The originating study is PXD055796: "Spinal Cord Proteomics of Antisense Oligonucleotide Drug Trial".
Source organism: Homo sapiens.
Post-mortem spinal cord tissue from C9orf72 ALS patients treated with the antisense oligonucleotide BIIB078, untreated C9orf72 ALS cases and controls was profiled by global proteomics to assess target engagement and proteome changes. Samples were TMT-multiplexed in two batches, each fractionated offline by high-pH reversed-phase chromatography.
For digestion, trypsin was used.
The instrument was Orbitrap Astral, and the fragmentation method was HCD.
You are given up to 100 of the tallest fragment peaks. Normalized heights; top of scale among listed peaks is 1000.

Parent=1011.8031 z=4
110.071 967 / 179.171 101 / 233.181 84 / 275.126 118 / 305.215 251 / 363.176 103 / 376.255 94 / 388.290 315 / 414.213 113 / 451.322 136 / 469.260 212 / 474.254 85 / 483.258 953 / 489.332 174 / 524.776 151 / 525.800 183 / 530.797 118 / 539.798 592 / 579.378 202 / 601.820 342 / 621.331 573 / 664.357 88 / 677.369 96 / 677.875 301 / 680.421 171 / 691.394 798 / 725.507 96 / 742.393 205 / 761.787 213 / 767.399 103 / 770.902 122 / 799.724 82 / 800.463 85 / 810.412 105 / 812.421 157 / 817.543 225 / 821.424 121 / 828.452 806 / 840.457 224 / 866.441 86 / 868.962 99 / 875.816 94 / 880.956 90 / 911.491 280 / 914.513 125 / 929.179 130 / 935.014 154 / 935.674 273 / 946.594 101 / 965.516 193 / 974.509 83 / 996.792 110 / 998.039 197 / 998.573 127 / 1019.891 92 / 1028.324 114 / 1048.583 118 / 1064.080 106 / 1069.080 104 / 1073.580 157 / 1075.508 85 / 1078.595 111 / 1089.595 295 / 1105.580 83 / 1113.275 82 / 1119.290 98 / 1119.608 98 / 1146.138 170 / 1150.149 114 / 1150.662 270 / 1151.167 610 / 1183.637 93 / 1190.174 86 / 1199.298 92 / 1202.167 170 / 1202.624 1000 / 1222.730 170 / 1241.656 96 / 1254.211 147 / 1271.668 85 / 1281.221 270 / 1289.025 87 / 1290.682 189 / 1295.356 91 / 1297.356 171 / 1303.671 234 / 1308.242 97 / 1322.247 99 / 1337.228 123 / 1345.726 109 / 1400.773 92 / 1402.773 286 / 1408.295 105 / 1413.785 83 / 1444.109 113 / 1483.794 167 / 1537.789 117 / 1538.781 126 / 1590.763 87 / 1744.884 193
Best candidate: [TMTpro]-ALSDHHIYLEGTLLK[TMTpro]PNMVTPGHAC[Carbamidomethyl]TQK[TMTpro]
How sure: almost certain, 99%
Modifications: a TMTpro tag on the N-terminus, a TMTpro tag on K15, carbamidomethylation on C25 and a TMTpro tag on K28
Chemical formula: C161[13C]21H294N42[15N]6O50S2
Calculated monoisotopic mass: 4043.1906 Da
Error: -1.8 ppm
Intensity explained: 63%
Cleavages seen: 22 of 27
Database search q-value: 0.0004
Protein: Fructose-bisphosphate aldolase A (ALDOA, P04075)
Protein's organism: Homo sapiens
Measured neutral mass: 4043.183 Da
Stretches of unproven order: S3-D4, L13-K15, P16-N17, M18-V19
Ion assignments:
y1 451.322
y2 579.378
y3 680.421
y4 840.457
y5 911.491
y6²⁺ 524.776
y7 1105.580
y8 1202.624
y8²⁺ 601.820
y9 1303.671
y11²⁺ 767.399
y13 1744.884
y16²⁺ 1202.167
y18²⁺ 1281.221
y19²⁺ 1345.726
b1 376.255
b2 489.332
b4 691.394
b5 828.452
b6 965.516
b6²⁺ 483.258
b7 1078.595
b7²⁺ 539.798
b8 1241.656
b8²⁺ 621.331
b9²⁺ 677.875
b10 1483.794
b10²⁺ 742.393
b11²⁺ 770.902
b12²⁺ 821.424
b15²⁺ 1150.662
b19³⁺ 914.513
y19-NH3²⁺ 1337.228
b6-H2O²⁺ 474.254
b7-H2O²⁺ 530.797
b12-H2O²⁺ 812.421
b13-H2O²⁺ 868.962
b16-H2O²⁺ 1190.174
int(HH) 275.126
int(PGHA) 363.176
int(HIY) 414.213
imm. H 110.071
whole tag 305.215
b15²⁺ M+1 1151.167